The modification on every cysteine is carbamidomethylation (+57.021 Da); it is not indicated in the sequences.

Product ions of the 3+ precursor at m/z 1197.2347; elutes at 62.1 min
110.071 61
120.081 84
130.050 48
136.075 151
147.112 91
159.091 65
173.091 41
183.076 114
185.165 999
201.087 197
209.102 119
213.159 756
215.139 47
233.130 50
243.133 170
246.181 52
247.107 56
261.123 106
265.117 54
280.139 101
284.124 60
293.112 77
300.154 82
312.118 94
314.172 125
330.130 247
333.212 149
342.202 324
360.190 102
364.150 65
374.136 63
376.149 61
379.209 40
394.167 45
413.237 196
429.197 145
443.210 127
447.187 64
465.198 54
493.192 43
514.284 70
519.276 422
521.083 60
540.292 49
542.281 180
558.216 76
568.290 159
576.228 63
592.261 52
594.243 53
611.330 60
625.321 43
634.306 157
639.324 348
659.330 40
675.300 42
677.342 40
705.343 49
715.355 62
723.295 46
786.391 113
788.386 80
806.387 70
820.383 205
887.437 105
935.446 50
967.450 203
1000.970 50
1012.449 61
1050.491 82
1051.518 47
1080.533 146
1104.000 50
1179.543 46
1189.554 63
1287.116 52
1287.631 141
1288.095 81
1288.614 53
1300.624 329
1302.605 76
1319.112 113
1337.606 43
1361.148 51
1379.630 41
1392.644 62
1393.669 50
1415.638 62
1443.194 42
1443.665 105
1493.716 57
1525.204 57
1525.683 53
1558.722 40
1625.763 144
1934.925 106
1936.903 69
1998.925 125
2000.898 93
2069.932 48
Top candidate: VIEAEYTFPYVAHAPM[+15.9949]EPLDGYLFWDGESVK
Estimated probability: 0.99
Runners-up: none found
Chemical formula: C169H237N35O50S; Theoretical neutral mass: 3588.6799 Da; Share of listed intensity explained: 74%; Backbone bonds with an ion: 21 of 30; Observed mass: 3588.682 Da; Residues whose order the peaks leave open: V1-I2, P9-A12, P15-E17, P18-L19, G21-Y22, G27-E28
Annotated peaks: 147.112 -> y1 | 246.181 -> y2 | 333.212 -> y3 | 519.276 -> y5 | 634.306 -> y6 | 820.383 -> y7 | 967.450 -> y8 | 1080.533 -> y9 | 1300.624 -> y11 | 1415.638 -> y12 | 1625.763 -> y14 | 1998.925 -> y17 | 2069.932 -> y18 | 1104.000 -> y19^2 | 1319.112 -> y23^2 | 1392.644 -> y24^2 | 1443.194 -> y25^2 | 213.159 -> b2 | 342.202 -> b3 | 413.237 -> b4 | 542.281 -> b5 | 705.343 -> b6 | 806.387 -> b7 | 1287.116 -> y23-CH4SO^2 | 788.386 -> b7-H2O | 935.446 -> b8-H2O | 185.165 -> a2 | 514.284 -> a5 | 173.091 -> int(EA-CO) | 183.076 -> int(EA-H2O) | 201.087 -> int(EA) | 209.102 -> int(AH) | 215.139 -> int(IE-CO) | 233.130 -> int(PY-CO) | 243.133 -> int(IE) | 247.107 -> int(YT-H2O) | 261.123 -> int(PY) | 265.117 -> int(YT) | 280.139 -> int(AHA) | 293.112 -> int(EY) | 312.118 -> int(EAE-H2O) | 314.172 -> int(IEA) | 330.130 -> int(EAE) | 360.190 -> int(PYV) | 364.150 -> int(AEY) | 374.136 -> int(PM[+15.9949]E) | 379.209 -> int(VAHA) | 443.210 -> int(IEAE) | 465.198 -> int(AEYT) | 493.192 -> int(EAEY) | 568.290 -> int(PYVAH) | 639.324 -> int(PYVAHA) | 110.071 -> imm. H | 120.081 -> imm. F | 136.075 -> imm. Y | 159.091 -> imm. W

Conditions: The peptides result from digestion with trypsin. Fragment spectra were generated by HCD and measured on Q Exactive.